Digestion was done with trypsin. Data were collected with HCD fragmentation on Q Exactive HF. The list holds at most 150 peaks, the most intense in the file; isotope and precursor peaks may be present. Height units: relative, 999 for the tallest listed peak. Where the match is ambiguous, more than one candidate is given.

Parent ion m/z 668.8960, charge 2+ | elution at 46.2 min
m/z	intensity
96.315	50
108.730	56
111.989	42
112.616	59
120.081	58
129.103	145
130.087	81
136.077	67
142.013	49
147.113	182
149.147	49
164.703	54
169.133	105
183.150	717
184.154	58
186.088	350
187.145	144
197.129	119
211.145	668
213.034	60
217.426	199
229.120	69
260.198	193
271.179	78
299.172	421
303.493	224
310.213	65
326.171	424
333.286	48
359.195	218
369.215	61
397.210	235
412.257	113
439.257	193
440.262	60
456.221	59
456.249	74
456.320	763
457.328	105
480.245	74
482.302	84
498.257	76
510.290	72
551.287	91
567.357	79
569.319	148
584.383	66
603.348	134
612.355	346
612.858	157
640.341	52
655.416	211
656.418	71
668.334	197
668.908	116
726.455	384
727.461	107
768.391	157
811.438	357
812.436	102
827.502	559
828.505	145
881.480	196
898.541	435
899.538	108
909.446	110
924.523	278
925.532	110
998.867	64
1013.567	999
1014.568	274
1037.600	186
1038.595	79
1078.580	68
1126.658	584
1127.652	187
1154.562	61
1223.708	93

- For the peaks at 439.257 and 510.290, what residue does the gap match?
  Gap of 71.033 observed, consistent with residue mass 71.037 for alanine (A).

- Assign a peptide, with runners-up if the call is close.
  LPLDATAAQPVIK [very high]

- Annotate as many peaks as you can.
  y10	1013.567
y4	456.320
a2	183.150
b2	211.145
y11	1126.658
y8	827.502
y9	898.541
int. PLD	326.171
y7	726.455
y12 2+	612.355
y10 iso1	1014.568
int. PLDA	397.210
y6	655.416
b9	881.480
y2	260.198
b4	439.257
y11 iso1	1127.652
y1	147.113
y12 2+ iso1	612.858
y1-H2O	129.103
y8 iso1	828.505
y12-H2O 2+	603.348
int. PV	197.129
y9 iso1	899.538
y7 iso1	727.461
int. PV-CO	169.133
y12	1223.708
a5	482.302
y1-NH3	130.087
y5-NH3	567.357
int. PLDAT	498.257
b5	510.290
y6 iso1	656.418
int. LD	229.120
y5	584.383
int. PVI	310.213
b4 iso1	440.262
a2 iso1	184.154